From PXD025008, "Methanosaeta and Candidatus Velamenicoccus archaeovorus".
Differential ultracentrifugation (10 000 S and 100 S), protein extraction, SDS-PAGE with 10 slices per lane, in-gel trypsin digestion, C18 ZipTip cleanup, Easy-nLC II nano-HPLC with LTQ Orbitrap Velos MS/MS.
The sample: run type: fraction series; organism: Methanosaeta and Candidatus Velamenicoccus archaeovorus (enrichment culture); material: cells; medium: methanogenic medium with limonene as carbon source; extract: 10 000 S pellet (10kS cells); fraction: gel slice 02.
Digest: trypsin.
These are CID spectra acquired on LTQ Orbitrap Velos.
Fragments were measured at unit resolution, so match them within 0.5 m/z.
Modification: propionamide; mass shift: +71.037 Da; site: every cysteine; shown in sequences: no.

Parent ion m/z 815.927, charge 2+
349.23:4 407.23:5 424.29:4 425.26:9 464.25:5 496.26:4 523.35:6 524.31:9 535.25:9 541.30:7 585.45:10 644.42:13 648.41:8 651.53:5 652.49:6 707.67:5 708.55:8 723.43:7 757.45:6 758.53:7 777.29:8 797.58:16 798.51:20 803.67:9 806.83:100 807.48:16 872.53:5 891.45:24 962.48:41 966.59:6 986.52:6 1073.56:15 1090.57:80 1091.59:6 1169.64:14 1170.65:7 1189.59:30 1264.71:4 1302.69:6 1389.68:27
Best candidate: QISLVQANEIADAMK (secure)
Formula: C69H119N19O24S | Calculated mass: 1629.8396 Da | Share of listed intensity explained: 73% | Bonds covered: 11 of 14 | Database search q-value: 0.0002
Identified fragments: 349.23 (y3 +AMK) | 464.25 (y4 +D) | 535.25 (y5 +A) | 648.41 (y6 +I) | 777.29 (y7 +E) | 891.45 (y8 +N) | 962.48 (y9 +A) | 1090.57 (y10 +Q) | 1189.59 (y11 +V) | 1302.69 (y12 +L) | 1389.68 (y13 +S) | 541.30 (b5) | 1073.56 (y10-NH3) | 424.29 (b4-H2O) | 425.26 (b4-NH3) | 523.35 (b5-H2O) | 524.31 (b5-NH3) | 651.53 (b6-H2O) | 723.43 (b7-NH3) | 966.59 (b9-NH3) | 1264.71 (b12-H2O) | 806.83 (parent-H2O²⁺) | 1091.59 (y10 iso1)